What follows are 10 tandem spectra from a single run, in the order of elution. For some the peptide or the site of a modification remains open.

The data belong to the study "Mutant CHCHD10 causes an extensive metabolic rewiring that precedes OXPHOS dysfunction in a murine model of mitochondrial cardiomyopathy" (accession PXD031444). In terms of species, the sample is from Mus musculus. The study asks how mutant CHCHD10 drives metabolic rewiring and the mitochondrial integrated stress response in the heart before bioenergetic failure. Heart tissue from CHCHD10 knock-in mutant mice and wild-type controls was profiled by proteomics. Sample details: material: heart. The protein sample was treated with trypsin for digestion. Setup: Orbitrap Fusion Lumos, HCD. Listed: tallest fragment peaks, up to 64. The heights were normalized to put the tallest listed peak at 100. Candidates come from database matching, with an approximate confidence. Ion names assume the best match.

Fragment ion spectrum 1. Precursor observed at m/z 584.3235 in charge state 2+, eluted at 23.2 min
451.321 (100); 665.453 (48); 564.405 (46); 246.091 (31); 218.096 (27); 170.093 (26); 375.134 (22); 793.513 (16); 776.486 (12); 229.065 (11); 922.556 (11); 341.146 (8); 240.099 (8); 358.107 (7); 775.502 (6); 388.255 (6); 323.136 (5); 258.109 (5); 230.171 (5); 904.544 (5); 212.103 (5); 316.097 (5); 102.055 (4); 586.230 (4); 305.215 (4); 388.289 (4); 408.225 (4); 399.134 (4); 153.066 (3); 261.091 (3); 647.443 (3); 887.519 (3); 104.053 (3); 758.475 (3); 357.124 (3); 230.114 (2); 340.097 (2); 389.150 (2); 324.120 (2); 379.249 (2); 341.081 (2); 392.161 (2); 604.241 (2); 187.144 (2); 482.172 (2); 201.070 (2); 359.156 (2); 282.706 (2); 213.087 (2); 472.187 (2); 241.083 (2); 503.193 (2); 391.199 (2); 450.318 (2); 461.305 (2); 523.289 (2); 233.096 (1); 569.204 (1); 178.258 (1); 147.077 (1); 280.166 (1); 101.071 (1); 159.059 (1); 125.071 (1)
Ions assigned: 451.321 y1+ | 665.453 y3+ | 564.405 y2+ | 246.091 b2+ | 218.096 a2+ | 375.134 b3+ | 793.513 y4+ | 776.486 y4-NH3+ | 229.065 b2-NH3+ | 922.556 y5+ | 341.146 int. EQT-H2O | 240.099 int. EQ-H2O | 358.107 b3-NH3+ | 775.502 y4-H2O+ | 388.255 y4-H2O++ | 258.109 int. EQ | 904.544 y5-H2O+ | 212.103 int. QT-H2O | 102.055 imm(E) | 586.230 b5-H2O+ | 305.215 cleaved tag | 261.091 int. ME | 647.443 y3-H2O+ | 104.053 imm(M) | 357.124 b3-H2O+ | 230.114 int. QT | 389.150 int. MEQ | 604.241 b5+ | 359.156 int. EQT | 503.193 b4+ | 233.096 int. ME-CO | 101.071 imm(Q)
Best match: NMEQTIK[+304.2071] 98%
Theoretical neutral mass: 1166.6290 Da | Share of listed intensity explained: 80%

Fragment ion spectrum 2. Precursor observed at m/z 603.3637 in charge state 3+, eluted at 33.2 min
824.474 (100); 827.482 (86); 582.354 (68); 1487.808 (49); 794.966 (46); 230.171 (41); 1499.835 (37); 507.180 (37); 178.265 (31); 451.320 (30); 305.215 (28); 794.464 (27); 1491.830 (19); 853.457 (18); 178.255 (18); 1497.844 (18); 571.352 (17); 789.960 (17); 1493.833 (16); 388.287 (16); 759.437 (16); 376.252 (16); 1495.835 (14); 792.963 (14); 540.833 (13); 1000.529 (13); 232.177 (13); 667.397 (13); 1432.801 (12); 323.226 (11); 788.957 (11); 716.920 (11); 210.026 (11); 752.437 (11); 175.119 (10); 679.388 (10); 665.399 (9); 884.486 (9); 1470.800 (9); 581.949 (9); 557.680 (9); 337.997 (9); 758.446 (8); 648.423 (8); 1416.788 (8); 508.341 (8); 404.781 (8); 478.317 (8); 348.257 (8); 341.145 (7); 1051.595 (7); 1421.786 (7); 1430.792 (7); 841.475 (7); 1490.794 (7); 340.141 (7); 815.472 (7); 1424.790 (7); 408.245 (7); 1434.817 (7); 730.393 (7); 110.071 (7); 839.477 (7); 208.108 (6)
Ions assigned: 451.320 y1+ | 305.215 cleaved tag | 853.457 y5+ | 571.352 b5++ | 376.252 b1+ | 1000.529 y6+ | 667.397 y3+ | 716.920 y7++ | 679.388 b7++ | 404.781 b2++ | 478.317 b3++ | 348.257 a1+
Best match: [+304.2071]-AK[+304.2071]FGESEK[+304.2071] 65%

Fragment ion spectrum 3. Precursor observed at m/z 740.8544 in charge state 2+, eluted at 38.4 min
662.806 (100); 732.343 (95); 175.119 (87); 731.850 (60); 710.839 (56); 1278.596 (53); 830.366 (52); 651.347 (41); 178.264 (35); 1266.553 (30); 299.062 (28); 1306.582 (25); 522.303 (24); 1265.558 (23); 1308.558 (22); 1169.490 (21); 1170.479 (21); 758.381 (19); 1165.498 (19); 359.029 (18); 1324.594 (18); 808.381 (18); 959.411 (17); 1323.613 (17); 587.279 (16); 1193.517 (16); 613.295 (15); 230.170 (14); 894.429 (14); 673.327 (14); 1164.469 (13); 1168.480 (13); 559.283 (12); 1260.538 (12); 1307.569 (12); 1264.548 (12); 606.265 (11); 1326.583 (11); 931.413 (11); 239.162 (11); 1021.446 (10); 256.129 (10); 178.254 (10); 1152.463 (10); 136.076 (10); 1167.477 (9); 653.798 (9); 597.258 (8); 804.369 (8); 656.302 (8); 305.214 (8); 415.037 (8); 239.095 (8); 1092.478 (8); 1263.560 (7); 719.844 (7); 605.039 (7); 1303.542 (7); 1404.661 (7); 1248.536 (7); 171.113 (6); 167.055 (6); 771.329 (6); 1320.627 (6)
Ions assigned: 732.343 precursor-NH3++ | 175.119 y1+ | 731.850 precursor-H2O++ | 1278.596 a8+ | 830.366 b4+ | 651.347 y5+ | 1306.582 b8+ | 522.303 y4+ | 959.411 b5+ | 587.279 b2+ | 1193.517 b7+ | 894.429 y7+ | 559.283 a2+ | 931.413 a5+ | 136.076 imm(Y) | 305.214 cleaved tag
Best match: [+304.2071]-MEQDEYALR + a sodium ion in place of a proton (+21.982 Da) (site open) 90%
Protein: Trifunctional enzyme subunit beta, mitochondrial (Hadhb, Q99JY0)

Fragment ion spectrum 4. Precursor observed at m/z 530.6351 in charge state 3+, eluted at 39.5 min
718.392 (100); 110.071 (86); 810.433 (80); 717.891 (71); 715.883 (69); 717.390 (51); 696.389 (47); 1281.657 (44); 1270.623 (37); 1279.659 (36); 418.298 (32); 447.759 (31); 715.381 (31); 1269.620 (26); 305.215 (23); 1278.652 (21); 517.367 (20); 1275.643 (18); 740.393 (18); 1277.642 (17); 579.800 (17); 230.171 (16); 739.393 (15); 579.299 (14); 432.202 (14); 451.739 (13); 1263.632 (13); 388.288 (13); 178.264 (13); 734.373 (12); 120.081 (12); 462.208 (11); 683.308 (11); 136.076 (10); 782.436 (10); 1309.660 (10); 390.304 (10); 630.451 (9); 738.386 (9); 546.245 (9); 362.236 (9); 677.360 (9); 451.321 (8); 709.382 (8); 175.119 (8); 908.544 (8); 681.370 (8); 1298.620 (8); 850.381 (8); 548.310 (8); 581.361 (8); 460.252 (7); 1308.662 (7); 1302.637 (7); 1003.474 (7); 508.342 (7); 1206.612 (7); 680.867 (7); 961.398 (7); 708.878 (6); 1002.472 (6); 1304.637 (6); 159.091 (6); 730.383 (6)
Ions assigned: none made
Best match: not identified

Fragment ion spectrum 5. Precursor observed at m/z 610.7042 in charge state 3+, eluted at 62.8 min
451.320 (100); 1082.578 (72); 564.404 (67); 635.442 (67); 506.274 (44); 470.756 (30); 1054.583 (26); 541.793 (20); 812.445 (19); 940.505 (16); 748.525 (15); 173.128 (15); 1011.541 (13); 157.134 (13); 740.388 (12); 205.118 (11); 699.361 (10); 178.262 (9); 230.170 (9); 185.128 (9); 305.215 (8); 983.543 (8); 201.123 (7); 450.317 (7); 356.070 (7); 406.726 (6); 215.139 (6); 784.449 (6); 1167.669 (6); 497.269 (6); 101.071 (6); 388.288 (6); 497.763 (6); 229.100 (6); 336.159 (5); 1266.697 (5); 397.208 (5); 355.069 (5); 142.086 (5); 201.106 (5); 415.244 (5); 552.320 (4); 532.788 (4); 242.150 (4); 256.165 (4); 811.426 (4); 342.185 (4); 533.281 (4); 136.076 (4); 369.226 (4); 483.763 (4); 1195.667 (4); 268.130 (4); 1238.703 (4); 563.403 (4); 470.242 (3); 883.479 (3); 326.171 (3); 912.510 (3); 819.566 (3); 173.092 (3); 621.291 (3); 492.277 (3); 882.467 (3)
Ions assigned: 451.320 y1+ | 1082.578 b10+ | 564.404 y2+ | 635.442 y3+ | 506.274 b9++ | 470.756 b8++ | 1054.583 a10+ | 541.793 b10++ | 812.445 b7+ | 940.505 b8+ | 748.525 y4+ | 173.128 a2+ | 1011.541 b9+ | 157.134 int. AI-CO | 699.361 b6+ | 185.128 int. AI | 305.215 cleaved tag | 983.543 a9+ | 201.123 b2+ | 406.726 b7++ | 784.449 a7+ | 1167.669 a11+ | 497.269 b9-H2O++ | 101.071 imm(Q) | 497.763 b9-NH3++ | 229.100 int. PM | 1266.697 b12+ | 201.106 int. PM-CO | 532.788 b10-H2O++ | 242.150 int. LQ | 256.165 int. AAI | 342.185 int. PML | 533.281 b10-NH3++ | 1195.667 b11+ | 1238.703 a12+ | 470.242 int. PMLQ | 912.510 a8+ | 819.566 y5+
Best match: SINRPMLQAAIALK[+304.2071] 99%
Theoretical neutral mass: 1829.0882 Da | Share of listed intensity explained: 83% | Protein: Bifunctional epoxide hydrolase 2 (Ephx2, P34914)

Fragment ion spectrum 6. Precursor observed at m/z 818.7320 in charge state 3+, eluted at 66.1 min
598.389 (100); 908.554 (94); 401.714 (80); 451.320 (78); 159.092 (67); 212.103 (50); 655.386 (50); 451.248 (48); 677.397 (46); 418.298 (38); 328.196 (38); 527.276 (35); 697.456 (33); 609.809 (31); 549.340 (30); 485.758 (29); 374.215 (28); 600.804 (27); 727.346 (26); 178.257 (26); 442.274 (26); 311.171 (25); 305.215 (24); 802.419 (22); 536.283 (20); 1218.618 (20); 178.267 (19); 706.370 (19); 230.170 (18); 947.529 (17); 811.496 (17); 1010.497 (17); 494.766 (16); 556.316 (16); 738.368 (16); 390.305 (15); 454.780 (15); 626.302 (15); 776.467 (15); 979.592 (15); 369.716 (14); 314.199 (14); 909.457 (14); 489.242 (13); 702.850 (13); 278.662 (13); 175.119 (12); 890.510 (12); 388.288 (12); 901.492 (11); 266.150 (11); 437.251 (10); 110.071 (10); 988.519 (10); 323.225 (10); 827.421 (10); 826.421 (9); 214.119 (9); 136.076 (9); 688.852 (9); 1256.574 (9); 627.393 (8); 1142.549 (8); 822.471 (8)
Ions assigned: 159.092 imm(W) | 677.397 b3+ | 418.298 b1+ | 549.340 b2+ | 374.215 y3+ | 727.346 y6+ | 305.215 cleaved tag | 947.529 b6+ | 390.305 a1+ | 626.302 y5+ | 776.467 b4+ | 489.242 y4+ | 175.119 y1+ | 890.510 b5+ | 110.071 imm(H) | 827.421 y7+ iso1 | 826.421 y7+ | 1256.574 y11-CH4SO+
Best match: [+304.2071]-IMQVNGWDM[+15.9949]TMVTHDQAR picked at isotope +1 45%; alternatively [+304.2071]-IMQVNGWDMTM[+15.9949]VTHDQAR picked at isotope +1 45%; alternatively [+304.2071]-IMQVNGW[+15.9949]DMTMVTHDQAR picked at isotope +1 5%
Same sequence; the site is what is uncertain.
Protein: Tax1-binding protein 3 (Tax1bp3, Q9DBG9)

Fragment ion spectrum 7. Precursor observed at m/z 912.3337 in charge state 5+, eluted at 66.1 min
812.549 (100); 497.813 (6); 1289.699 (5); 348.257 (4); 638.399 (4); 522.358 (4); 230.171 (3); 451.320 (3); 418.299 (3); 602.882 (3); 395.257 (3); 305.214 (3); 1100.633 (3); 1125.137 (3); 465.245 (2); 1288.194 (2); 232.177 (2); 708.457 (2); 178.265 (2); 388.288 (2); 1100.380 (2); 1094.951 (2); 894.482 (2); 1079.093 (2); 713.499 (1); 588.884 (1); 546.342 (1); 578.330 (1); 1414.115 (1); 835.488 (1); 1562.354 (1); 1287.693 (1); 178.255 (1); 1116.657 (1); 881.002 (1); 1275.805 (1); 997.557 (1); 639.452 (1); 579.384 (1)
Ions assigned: 497.813 b3++ | 638.399 b6++ | 522.358 y2+ | 451.320 y1+ | 602.882 b5++ | 305.214 cleaved tag | 1125.137 y19++ | 708.457 y4+ | 546.342 b4++ | 1275.805 b6+ | 997.557 y7+
Best match: [+304.2071]-K[+304.2071]QEPIAPESISSK[+304.2071]PVIVTGLRDTTVSSDSVAK[+304.2071] picked at isotope +1 90%
Theoretical neutral mass: 4555.6219 Da | Share of listed intensity explained: 17% | Protein: Titin (Ttn, A2ASS6)

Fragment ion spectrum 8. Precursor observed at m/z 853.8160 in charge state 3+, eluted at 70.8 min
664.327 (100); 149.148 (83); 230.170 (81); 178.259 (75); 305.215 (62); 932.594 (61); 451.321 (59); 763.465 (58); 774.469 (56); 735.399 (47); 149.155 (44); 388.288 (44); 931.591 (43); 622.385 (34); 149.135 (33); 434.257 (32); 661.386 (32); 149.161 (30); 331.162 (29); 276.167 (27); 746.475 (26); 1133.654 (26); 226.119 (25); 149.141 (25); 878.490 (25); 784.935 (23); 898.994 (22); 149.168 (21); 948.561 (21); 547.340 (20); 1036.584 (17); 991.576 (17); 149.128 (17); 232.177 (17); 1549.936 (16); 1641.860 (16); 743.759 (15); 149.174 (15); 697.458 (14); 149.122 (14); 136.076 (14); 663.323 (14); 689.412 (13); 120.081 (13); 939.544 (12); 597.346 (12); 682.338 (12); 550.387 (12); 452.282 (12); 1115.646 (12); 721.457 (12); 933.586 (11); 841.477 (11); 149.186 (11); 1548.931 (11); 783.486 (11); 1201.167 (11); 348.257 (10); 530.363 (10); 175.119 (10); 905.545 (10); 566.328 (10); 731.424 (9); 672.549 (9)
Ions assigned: 664.327 b3+ | 305.215 cleaved tag | 763.465 y4+ | 735.399 b7++ | 331.162 y3+ | 878.490 y5+ | 784.935 b8++ | 898.994 b10++ | 948.561 y11++ | 991.576 y6+ | 120.081 imm(F) | 597.346 b5++ | 452.282 b1+ | 841.477 b9++ | 905.545 int. PK[+304.2071]FEV
Best match: [+304.2071]-FD[-18.0106]DPK[+304.2071]FEVIDK[+304.2071]PQS 45%; alternatively [+304.2071]-FDD[-18.0106]PK[+304.2071]FEVIDK[+304.2071]PQS 45%
Same sequence; the site is what is uncertain.
Protein: ATP synthase peripheral stalk subunit F6, mitochondrial (Atp5pf, P97450)

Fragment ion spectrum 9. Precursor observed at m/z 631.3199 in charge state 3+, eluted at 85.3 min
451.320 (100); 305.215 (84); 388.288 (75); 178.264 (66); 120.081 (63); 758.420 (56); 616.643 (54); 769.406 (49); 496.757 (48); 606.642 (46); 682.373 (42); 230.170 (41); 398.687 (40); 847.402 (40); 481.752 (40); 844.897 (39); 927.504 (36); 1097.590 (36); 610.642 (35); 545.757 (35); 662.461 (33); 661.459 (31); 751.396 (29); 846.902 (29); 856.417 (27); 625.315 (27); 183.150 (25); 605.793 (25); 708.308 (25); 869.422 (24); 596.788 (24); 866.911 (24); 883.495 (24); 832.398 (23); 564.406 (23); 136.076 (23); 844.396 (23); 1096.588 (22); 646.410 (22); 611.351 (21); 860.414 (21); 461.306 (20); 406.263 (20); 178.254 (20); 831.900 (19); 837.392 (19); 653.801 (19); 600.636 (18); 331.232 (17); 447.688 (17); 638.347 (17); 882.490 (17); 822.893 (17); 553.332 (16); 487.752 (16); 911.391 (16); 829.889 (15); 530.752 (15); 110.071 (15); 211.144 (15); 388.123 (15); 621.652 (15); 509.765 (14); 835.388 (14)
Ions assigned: 451.320 y1+ | 305.215 cleaved tag | 120.081 imm(F) | 758.420 y3+ | 769.406 b4+ | 682.373 b3+ | 751.396 b4-H2O+ | 625.315 precursor-H2O+++ | 605.793 y7++ | 596.788 y7-H2O++ | 611.351 y2+ | 406.263 b1+ | 447.688 y4-NH3++ | 882.490 b5+ | 553.332 b2+ | 911.391 y4+
Best match: [+304.2071]-TFESLVDFC[+57.0215]K[+304.2071], carrying a calcium ion in place of two protons (+37.947 Da) at an undetermined site 90%
Protein: Hydroxyacyl-coenzyme A dehydrogenase, mitochondrial (Hadh, Q61425)

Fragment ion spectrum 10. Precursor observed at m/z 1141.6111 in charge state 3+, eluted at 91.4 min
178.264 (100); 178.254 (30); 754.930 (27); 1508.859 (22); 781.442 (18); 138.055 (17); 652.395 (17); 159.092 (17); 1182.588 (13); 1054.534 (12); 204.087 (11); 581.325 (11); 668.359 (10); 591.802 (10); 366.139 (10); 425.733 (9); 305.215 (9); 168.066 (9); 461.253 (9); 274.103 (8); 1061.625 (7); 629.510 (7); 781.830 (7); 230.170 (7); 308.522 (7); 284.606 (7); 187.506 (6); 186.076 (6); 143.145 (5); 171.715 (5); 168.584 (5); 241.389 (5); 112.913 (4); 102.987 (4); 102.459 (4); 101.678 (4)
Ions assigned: 754.930 y9++ | 1508.859 y9+ | 781.442 b4+ | 652.395 y4+ | 159.092 imm(W) | 1182.588 b8+ | 1054.534 b7+ | 581.325 b2+ | 668.359 b3+ | 305.215 cleaved tag | 274.103 int. SAD
Best match: [+304.2071]-FESISADQMTLSWLPPK[+304.2071]DDGGSK[+304.2071] picked at isotope +1 90%
Theoretical neutral mass: 3420.8057 Da | Share of listed intensity explained: 36% | Protein: Titin (Ttn, A2ASS6)